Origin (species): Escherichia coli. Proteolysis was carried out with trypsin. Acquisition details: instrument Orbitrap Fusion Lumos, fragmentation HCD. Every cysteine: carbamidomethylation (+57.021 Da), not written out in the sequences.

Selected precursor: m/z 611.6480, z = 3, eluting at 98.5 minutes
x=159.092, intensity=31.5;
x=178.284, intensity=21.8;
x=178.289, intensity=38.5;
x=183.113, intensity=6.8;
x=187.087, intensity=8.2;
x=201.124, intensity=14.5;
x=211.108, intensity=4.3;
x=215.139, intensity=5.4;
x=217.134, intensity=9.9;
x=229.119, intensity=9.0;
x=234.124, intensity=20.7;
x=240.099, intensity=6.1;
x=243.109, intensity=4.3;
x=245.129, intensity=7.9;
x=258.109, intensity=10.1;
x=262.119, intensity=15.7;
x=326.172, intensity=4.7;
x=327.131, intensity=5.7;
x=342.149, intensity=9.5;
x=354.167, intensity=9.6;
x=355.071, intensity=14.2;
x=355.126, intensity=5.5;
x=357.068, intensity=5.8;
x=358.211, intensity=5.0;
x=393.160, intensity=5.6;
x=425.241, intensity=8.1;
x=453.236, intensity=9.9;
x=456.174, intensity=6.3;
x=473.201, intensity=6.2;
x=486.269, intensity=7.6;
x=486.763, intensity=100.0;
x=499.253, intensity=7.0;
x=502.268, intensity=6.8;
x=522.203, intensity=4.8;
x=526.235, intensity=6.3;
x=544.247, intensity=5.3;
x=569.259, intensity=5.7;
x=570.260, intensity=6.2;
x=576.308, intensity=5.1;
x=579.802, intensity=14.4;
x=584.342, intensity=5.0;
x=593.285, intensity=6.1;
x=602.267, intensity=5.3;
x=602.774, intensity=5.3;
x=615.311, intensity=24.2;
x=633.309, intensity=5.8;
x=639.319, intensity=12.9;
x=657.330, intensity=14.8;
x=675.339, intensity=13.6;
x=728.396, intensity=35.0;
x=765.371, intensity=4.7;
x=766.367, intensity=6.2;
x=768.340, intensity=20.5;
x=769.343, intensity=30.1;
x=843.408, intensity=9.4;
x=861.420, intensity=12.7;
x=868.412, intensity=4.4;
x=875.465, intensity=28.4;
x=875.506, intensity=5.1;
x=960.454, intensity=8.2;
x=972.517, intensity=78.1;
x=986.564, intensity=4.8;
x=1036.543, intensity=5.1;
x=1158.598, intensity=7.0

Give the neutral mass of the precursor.
1831.922 Da = 3 × (m/z − 1.00728).

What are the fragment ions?
486.763 is y8++; 972.517 is y8; 728.396 is y6; 159.092 is imm. W; 875.465 is y7; 615.311 is y5; 657.330 is b6-H2O; 201.124 is a2; 579.802 is y9++; 675.339 is b6; 861.420 is b7; 258.109 is internal-EQ; 217.134 is internal-PF-CO; 342.149 is b3-H2O; 843.408 is b7-H2O; 229.119 is b2; 245.129 is internal-PF; 486.269 is y4; 1158.598 is y9; 502.268 is internal-TTLW; 240.099 is internal-EQ-H2O; 215.139 is internal-TL; 544.247 is b5-H2O; 358.211 is y3; 211.108 is b2-H2O; 243.109 is internal-QN

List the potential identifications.
EVMTTLWPFLEQNPK - high

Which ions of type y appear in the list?
y3, y4, y5, y6, y7, y8 and y9.